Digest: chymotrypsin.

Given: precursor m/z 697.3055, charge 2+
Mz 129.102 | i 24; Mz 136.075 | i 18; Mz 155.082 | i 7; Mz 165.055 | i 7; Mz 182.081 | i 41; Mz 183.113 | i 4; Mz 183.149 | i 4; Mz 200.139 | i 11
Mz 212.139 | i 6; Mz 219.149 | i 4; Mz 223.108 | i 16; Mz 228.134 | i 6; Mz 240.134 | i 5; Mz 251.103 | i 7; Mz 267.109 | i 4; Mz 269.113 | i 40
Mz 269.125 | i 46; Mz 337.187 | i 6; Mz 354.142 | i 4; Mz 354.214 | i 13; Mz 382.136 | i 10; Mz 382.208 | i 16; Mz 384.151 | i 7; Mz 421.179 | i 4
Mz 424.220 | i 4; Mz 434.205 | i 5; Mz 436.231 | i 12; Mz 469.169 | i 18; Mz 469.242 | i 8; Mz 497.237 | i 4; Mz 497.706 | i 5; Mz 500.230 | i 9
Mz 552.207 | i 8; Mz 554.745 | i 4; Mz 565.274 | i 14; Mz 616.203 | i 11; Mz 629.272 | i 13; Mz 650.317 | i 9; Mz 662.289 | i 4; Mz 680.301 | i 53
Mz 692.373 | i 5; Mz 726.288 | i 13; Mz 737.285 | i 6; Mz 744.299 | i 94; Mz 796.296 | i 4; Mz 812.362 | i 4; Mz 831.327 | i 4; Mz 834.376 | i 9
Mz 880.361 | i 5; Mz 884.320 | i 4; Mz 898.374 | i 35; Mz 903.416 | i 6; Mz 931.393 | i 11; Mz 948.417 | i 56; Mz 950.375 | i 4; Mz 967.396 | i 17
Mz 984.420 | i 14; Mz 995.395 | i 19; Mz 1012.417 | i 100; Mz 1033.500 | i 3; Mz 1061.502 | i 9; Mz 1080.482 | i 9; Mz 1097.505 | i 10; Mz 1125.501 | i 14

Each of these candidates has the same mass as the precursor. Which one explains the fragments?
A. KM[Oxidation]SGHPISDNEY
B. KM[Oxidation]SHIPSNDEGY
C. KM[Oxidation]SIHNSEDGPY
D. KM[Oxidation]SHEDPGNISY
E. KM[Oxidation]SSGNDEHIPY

Candidate D. Ion matches (b and y): 1 for A, 2 for B, 1 for C, 10 for D and 1 for E.

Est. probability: 99%
Fragment matches: {"136.075": "imm(Y)", "155.082": "internal-PG", "182.081": "y1", "200.139": "internal-NI-CO", "212.139": "b2-CH4SO", "228.134": "internal-NI", "251.103": "y2-H2O", "267.109": "internal-HE", "269.113": "y2", "269.125": "internal-PGN", "354.142": "internal-SHE", "382.136": "internal-HED", "382.208": "internal-PGNI", "384.151": "internal-DPGN", "421.179": "b7^2", "436.231": "b4-CH4SO", "469.169": "internal-SHED", "469.242": "internal-PGNIS", "497.706": "b9-H2O^2", "500.230": "b4", "554.745": "b10-NH3^2", "565.274": "b5-CH4SO", "629.272": "b5", "650.317": "y6", "680.301": "b6-CH4SO", "726.288": "b6-H2O", "744.299": "b6", "834.376": "b8-CH4SO", "880.361": "b8-H2O", "898.374": "b8", "948.417": "b9-CH4SO", "984.420": "a9", "995.395": "b9-NH3", "1012.417": "b9", "1061.502": "b10-CH4SO", "1097.505": "a10", "1125.501": "b10"}